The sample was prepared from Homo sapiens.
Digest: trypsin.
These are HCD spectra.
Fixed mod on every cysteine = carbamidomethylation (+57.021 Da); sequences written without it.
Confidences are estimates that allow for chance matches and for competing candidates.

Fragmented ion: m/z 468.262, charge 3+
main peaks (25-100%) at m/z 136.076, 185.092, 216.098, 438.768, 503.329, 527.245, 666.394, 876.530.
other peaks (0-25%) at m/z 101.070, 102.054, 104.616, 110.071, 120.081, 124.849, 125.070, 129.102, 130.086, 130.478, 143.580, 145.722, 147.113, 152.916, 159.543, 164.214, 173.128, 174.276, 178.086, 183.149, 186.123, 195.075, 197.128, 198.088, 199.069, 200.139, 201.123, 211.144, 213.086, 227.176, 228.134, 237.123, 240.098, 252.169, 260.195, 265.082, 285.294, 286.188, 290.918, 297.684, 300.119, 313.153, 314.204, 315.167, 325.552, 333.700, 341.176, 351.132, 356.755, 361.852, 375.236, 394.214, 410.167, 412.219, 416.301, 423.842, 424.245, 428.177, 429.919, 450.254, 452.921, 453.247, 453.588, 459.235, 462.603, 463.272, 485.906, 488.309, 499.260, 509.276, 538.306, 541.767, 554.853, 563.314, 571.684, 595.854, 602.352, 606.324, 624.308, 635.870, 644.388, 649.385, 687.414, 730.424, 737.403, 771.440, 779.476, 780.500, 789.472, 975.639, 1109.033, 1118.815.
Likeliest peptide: DPSQVPIYSLRK [firm]
Chemical formula: C63H103N17O19 | Matched intensity: 70% | Bond coverage: 10 of 11 | Protein match: 3'-5' exoribonuclease HELZ2 (HELZ2, Q9BYK8) | Taxon: Homo sapiens
Peak annotations: imm(Q) at 101.070 | y1-H2O at 129.102 | y1-NH3 at 130.086 | imm(Y) at 136.076 | y1 at 147.113 | internal-SL-CO at 173.128 | internal-PI-CO at 183.149 | a2 at 185.092 | b2-H2O at 195.075 | internal-VP at 197.128 | internal-SQ-H2O at 198.088 | y3-NH3++ at 200.139 | internal-SL at 201.123 | internal-PI at 211.144 | b2 at 213.086 | internal-SQ at 216.098 | internal-QV at 228.134 | y4++ at 252.169 | y2-NH3 at 286.188 | b3 at 300.119 | internal-PSQ at 313.153 | internal-SQV at 315.167 | y5++ at 333.700 | b4-H2O at 410.167 | internal-PSQV at 412.219 | y3 at 416.301 | b4 at 428.177 | y11+++ at 429.919 | y7++ at 438.768 | y4 at 503.329 | internal-PSQVP at 509.276 | b5 at 527.245 | y5 at 666.394 | internal-PIYSLR at 730.424 | y6 at 779.476 | y7 at 876.530